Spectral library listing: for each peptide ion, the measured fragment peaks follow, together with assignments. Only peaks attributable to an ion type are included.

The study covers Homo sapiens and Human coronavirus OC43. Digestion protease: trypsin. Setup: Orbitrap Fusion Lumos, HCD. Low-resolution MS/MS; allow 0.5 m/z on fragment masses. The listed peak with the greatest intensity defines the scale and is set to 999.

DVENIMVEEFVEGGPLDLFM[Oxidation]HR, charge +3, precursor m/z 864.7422
187.08 : 999 "a2"
215.15 : 526 "b2"
344.21 : 288 "b3"
458.15 : 477 "b4"
571.25 : 533 "b5"
625.04 : 292 "y16-H2O+++"
879.99 : 490 "b16++"
896.59 : 362 "y15++"
1011.60 : 404 "y17++"
1158.44 : 476 "y10"
1159.43 : 317 "y10 13C"
1287.58 : 324 "y11"
ID confidence: 99%

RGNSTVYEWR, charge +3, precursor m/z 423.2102
129.14 : 151 "a1"
136.06 : 640 "immonium Y"
157.04 : 108 "y1-H2O"
159.10 : 101 "immonium W"
175.16 : 248 "y1"
214.15 : 68 "b2"
327.20 : 128 "y4++"
328.18 : 213 "b3"
344.19 : 176 "y2-NH3"
361.24 : 708 "y2"
362.23 : 127 "y2 13C"
397.14 : 173 "b4-H2O"
472.20 : 241 "y3-H2O"
490.21 : 389 "y3"
491.16 : 106 "y3 13C"
516.24 : 526 "b5"
517.18 : 106 "b5 13C"
615.27 : 216 "b6"
616.32 : 68 "b6 13C"
653.22 : 999 "y4"
654.21 : 369 "y4 13C"
752.31 : 297 "y5"
753.31 : 101 "y5 13C"
ID confidence: 99%

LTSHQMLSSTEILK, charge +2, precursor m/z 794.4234
147.14 : 927 "y1"
197.09 : 214 "b2-H2O"
260.09 : 607 "y2"
373.19 : 325 "y3"
439.12 : 343 "b4"
644.24 : 654 "y11++"
681.29 : 272 "b6-NH3"
687.63 : 720 "y12++"
698.12 : 313 "b6"
777.35 : 999 "y7"
778.34 : 252 "y7 13C"
811.26 : 265 "b7"
1021.48 : 653 "y9"
1149.47 : 271 "y10"
ID confidence: 99%